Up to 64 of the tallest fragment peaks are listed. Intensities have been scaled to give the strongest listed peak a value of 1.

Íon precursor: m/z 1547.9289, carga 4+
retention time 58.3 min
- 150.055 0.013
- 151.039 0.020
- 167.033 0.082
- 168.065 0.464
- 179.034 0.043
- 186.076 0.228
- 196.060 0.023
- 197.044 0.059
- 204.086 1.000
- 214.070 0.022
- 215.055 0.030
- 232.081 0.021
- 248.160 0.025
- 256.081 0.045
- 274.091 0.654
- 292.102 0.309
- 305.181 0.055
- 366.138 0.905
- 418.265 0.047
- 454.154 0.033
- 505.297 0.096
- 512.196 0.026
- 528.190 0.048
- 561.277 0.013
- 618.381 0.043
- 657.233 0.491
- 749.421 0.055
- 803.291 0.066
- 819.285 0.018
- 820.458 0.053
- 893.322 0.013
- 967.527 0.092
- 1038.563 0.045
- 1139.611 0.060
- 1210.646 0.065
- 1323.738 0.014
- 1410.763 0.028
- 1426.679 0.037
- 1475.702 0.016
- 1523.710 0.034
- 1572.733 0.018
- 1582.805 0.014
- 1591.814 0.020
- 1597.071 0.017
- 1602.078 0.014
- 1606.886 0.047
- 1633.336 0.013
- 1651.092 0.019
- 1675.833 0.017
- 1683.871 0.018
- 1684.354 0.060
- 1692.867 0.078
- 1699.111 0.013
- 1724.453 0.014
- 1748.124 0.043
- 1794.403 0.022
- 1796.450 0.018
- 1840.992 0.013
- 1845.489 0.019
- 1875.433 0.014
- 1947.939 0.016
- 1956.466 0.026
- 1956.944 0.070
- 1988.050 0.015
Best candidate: QLAHQSN[Glycan:HexNAc5Hex6Fuc1NeuAc3]STNIFFSPVSIATAFAMLSLGTK [probable]
Modifications: an N-glycan of composition HexNAc5Hex6Fuc1NeuAc3 on N7
Elemental formula: C258H411N45O126S
Calculated mass: 6187.6857 Da
Precursor error: +0.1 ppm
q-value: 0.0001
Measured neutral mass: 6187.686 Da
Peak annotations: 168.065 [HexNAc-2H2O oxonium], 186.076 [HexNAc-H2O oxonium], 204.086 [HexNAc oxonium], 248.160 [y2], 274.091 [NeuAc-H2O oxonium], 292.102 [NeuAc oxonium], 305.181 [y3], 366.138 [HexHexNAc oxonium], 418.265 [y4], 505.297 [y5], 512.196 [HexHexNAcFuc oxonium], 528.190 [Hex2HexNAc oxonium], 561.277 [b5-NH3], 618.381 [y6], 657.233 [HexHexNAcNeuAc oxonium], 749.421 [y7], 820.458 [y8], 967.527 [y9], 1038.563 [y10], 1139.611 [y11], 1210.646 [y12], 1323.738 [y13], 1410.763 [y14], 1606.886 [y16], 1692.867 [Y1++], 1794.403 [Y2++], 1840.992 [y18], 1875.433 [Y3++], 1956.466 [Y4++], 1988.050 [y19]

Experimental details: Conditions of this sample: material: plasma. The proteins underwent trypsin digestion. Fragmented using HCD.